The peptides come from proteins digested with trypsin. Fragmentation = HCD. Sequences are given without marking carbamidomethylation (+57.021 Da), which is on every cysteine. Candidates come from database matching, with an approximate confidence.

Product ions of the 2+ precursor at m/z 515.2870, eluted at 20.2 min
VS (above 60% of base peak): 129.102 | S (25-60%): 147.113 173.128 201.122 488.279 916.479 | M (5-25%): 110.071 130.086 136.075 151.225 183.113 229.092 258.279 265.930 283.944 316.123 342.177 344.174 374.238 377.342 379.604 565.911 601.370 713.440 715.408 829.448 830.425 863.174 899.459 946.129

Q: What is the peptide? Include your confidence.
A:
- ISNNINNLK - 0.98

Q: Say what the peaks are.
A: 129.102 (y1-H2O), 130.086 (y1-NH3), 147.113 (y1), 173.128 (a2), 183.113 (b2-H2O), 201.122 (b2), 229.092 (internal NN), 316.123 (internal SNN), 342.177 (internal NNI), 374.238 (y3), 488.279 (y4), 715.408 (y6), 829.448 (y7), 899.459 (y8-NH3), 916.479 (y8)

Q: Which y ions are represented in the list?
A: y1, y3, y4, y6, y7 and y8.